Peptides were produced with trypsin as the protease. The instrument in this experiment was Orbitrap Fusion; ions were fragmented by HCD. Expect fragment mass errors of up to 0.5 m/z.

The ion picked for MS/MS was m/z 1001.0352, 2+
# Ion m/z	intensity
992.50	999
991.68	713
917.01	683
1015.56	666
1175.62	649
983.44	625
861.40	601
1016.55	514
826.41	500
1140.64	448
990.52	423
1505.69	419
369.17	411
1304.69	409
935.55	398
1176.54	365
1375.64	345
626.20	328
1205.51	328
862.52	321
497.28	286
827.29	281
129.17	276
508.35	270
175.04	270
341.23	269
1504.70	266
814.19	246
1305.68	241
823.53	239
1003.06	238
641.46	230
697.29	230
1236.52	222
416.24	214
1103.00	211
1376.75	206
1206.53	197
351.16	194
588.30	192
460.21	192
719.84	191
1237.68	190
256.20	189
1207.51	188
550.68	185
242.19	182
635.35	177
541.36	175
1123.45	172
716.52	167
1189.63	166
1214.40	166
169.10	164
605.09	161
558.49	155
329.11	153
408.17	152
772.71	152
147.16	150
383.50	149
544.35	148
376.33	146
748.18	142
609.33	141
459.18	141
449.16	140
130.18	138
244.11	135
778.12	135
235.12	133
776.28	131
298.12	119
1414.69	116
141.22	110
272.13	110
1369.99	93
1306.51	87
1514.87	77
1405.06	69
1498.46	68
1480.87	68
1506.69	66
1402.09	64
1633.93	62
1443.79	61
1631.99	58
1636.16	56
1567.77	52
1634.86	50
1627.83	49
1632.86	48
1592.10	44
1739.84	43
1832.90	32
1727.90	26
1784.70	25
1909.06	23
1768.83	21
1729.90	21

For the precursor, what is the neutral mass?
Result 2000.056 Da; calc: (m/z − 1.00728) × 2.

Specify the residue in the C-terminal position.
Arginine, i.e. R.

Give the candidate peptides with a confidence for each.
APSLKEAEGKEPELFLSR
Estimated confidence: confident, 99%
Other candidates: nothing close

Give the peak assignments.
992.50	parent-H2O++
917.01	y16++
1175.62	y10
861.40	y7
826.41	b8
1140.64	b11
990.52	y8
369.17	b4
1304.69	y11
1176.54	y10 iso1
1375.64	y12
626.20	b6
862.52	y7 iso1
497.28	b5
827.29	b8 iso1
175.04	y1
341.23	a4
1504.70	y13
1305.68	y11 iso1
697.29	b7
1376.75	y12 iso1
351.16	b4-H2O
588.30	y10++
256.20	b3
635.35	y5
1123.45	b11-NH3
169.10	b2
609.33	b6-NH3
244.11	y2-H2O
141.22	a2
1739.84	b16
1832.90	y16
1727.90	y15-H2O

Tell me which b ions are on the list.
b2, b3, b4, b5, b6, b7, b8, b11 and b16.